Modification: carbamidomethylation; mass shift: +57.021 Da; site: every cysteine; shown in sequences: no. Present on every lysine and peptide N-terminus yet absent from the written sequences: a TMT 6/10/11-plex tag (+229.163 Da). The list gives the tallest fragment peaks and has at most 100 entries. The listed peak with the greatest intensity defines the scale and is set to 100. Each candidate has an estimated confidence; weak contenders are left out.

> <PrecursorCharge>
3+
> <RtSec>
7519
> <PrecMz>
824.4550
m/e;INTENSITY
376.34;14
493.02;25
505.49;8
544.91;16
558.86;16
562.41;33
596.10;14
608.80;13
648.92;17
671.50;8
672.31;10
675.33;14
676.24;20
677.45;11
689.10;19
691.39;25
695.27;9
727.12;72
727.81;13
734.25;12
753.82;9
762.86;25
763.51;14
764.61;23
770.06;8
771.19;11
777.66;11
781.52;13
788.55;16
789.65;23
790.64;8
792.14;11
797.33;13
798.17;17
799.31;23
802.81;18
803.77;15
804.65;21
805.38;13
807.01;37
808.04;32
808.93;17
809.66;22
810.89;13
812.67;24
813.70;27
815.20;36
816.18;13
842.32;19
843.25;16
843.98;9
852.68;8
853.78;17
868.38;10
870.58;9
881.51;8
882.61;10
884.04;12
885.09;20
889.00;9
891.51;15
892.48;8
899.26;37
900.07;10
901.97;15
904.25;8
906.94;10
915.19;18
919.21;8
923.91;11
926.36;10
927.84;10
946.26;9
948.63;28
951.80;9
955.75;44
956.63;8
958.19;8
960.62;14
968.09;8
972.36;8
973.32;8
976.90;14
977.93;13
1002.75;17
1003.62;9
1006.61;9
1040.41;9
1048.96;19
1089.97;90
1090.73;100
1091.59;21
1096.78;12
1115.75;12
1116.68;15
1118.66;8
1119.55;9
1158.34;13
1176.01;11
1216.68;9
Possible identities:
1) KEMLQQCFCIIGEK, probability 0.99
PTMs: only the fixed ones
Formula: C100[13C]12H186N23[15N]3O29S3
Calculated monoisotopic mass: 2470.3355 Da
Cleavages seen: 9 of 13
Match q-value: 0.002
Organism: Homo sapiens
Measured neutral mass: 2470.343 Da
Order not fixed by the main ion series: K1-L4
Ions assigned: 376.34 [y1], 505.49 [y2], 562.41 [y3], 675.33 [y4], 689.10 [b7++], 788.55 [y5], 899.26 [b10++], 948.63 [y6], 955.75 [b11++], 960.62 [b4], 1216.68 [b6]

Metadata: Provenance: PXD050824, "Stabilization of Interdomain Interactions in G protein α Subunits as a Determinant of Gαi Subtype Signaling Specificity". Material from Homo sapiens was analysed. Enzymatic digestion was performed using trypsin. Spectra from Orbitrap Fusion, fragmentation method CID. MS2 resolution: low (0.5 m/z tolerance).